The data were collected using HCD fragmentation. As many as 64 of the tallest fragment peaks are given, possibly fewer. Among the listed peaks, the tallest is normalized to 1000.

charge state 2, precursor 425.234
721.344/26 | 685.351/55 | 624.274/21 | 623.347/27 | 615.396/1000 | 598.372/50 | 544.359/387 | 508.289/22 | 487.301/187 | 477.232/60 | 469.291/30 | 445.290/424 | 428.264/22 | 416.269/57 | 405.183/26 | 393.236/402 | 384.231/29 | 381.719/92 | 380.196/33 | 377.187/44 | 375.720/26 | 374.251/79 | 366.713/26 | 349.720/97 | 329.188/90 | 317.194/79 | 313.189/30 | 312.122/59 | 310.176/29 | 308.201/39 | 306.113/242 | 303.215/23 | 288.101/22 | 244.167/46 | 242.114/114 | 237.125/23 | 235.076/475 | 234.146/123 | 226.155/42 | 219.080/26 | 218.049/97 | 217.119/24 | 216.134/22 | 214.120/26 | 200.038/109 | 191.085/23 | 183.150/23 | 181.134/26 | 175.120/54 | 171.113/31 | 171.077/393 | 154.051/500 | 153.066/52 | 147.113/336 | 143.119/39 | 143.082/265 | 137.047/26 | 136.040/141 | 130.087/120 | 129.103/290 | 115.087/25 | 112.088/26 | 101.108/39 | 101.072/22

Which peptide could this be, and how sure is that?
SM(ox)AVAARK
Posterior probability: 99%

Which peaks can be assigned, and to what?
ion	m/z
imm(K)	101.108
imm(R-NH3)	112.088
int AA-CO	115.087
y1-H2O	129.103
y1-NH3	130.087
int AA	143.082
int AV-CO	143.119
y1	147.113
b2-CH4SO	171.077
int AV	171.113
int M(ox)A-CO	191.085
int M(ox)A	219.080
b2	235.076
b3-CH4SO	242.114
b3-H2O	288.101
y2	303.215
b3	306.113
y6(2+)	308.201
int AVAA	313.189
y7-CH4SO(2+)	349.720
y3	374.251
a4	377.187
y7(2+)	381.719
precursor-CH4SO(2+)	393.236
b4	405.183
y4-NH3	428.264
y4	445.290
y5	544.359
y6-NH3	598.372
y6	615.396
b7-H2O	685.351

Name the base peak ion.
Ion y6 is the peak at m/z 615.396: the last 6 residues (AVAARK), charge 1+.

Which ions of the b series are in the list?
b2, b3 and b4.

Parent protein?
Myosin-9 (MYH9, P35579), residues 1606 to 1613.